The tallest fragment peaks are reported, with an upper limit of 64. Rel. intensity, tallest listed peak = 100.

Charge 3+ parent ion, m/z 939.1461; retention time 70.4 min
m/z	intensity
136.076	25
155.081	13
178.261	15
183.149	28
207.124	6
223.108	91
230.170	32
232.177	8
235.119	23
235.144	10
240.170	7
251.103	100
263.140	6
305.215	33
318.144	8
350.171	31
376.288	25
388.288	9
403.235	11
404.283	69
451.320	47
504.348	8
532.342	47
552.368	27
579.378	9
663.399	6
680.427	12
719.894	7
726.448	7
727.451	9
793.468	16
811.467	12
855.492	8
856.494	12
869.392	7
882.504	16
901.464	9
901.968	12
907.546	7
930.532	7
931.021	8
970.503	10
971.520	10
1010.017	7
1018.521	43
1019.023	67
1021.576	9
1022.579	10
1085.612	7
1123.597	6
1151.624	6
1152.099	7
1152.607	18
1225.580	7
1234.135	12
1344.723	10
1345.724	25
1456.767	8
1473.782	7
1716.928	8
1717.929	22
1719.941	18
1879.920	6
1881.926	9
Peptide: SYVYGPIPHTFDRDWVAMQTK[+304.2071] [confident, 99%]
Modified residues: a TMTpro tag on K21
Chemical formula: C124[13C]7H192N30[15N]2O35S
Intensity explained: 50%
Backbone bonds with an ion: 12 of 20
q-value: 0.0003
From protein: Cytochrome c oxidase subunit 4 isoform 1, mitochondrial (Cox4i1, P19783)
Species: Mus musculus
Measured neutral mass: 2814.416 Da
Residues the ladder does not order: S1-Y2, P6-I7, P8-H9, T10-D12, R13-V16
Fragment assignments:
y1	451.320
y2	552.368
y3	680.427
y4	811.467
y5	882.504
y9^2	719.894
y12^2	901.464
y14^2	1018.521
y16^2	1123.597
y17^2	1152.099
b2	251.103
b3	350.171
y3-NH3	663.399
y14-NH3^2	1010.017
a2	223.108
YGP internal	318.144
immonium Y	136.076
intact tag	305.215
y12^2 13C	901.968
y14^2 13C	1019.023
y17^2 13C	1152.607

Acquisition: The analysed material came from Mus musculus. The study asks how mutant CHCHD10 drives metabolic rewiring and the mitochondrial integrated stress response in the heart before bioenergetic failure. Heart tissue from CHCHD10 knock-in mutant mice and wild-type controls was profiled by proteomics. Sample details: material: heart. Proteolysis: trypsin. Which instrument and fragmentation? Orbitrap Fusion Lumos and HCD.